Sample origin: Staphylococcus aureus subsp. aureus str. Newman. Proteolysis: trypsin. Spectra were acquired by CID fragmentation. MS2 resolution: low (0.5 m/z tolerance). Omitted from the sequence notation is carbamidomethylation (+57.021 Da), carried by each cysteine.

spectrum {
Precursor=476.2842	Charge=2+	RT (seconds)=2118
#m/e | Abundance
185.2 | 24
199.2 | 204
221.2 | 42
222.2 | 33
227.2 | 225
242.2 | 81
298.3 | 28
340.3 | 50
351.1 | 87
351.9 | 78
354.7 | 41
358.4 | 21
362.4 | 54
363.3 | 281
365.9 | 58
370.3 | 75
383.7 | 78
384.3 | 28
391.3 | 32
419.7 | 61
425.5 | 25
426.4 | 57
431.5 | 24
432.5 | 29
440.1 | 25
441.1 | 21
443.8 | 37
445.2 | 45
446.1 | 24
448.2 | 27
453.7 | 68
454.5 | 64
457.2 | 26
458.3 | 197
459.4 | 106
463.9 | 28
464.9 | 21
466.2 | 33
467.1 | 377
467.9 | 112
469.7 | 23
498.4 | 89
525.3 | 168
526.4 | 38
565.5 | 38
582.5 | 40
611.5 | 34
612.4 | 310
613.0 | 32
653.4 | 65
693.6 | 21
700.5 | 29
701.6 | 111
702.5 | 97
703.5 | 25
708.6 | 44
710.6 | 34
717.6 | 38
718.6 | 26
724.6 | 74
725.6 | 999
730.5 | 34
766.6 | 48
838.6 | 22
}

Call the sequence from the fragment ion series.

The uncharged mass of the precursor at m/z 476.2842 (2+) is 950.554 Da.

y series (read from the C-terminus; start 19.018, water plus a proton):
y(n) 185.2: +166.2 = an unresolved gap
y(n) 242.2: +57.0 = G
y(n) 370.3: +128.1 = K/Q
y(n) 498.4: +128.1 = K/Q
y(n) 612.4: +114.0 = N
y(n) 725.6: +113.2 = L/I
y(n) 838.6: +113.0 = L/I
Gap from the last y ion to MH+: 113.0 = L/I

We read the b series from the N-terminus, starting from a proton (1.007):
b2 227.2: +226.2 = maybe E + P, or L/I + L/I; order not shown
b3 340.3: +113.1 = L/I
b4 454.5: +114.2 = N
b5 582.5: +128.0 = K/Q
b6 710.6: +128.1 = K/Q
Beyond the last b ion, up to the whole peptide (MH+, less water): 223.0 = an unresolved gap

What the steps support is LLLN(K/Q)(K/Q)G[166.2 Da]; they leave the rest open. L = Leu or Ile.

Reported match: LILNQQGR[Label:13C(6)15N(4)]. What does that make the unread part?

R[Label:13C(6)15N(4)] weighs 166.109, for the gap of 166.2.
Whole peptide: calculated 950.554 Da, measured 950.554.

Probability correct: 99%
Labelled peaks: 725.6 y6+, 467.1 p-H2O++, 612.4 y5+, 363.3 y6++, 227.2 b2+, 199.2 a2+, 498.4 y4+, 242.2 y2+, 370.3 y3+, 454.5 b4+, 340.3 b3+, 582.5 b5+, 565.5 b5-NH3+, 710.6 b6+, 185.2 y1+, 838.6 y7+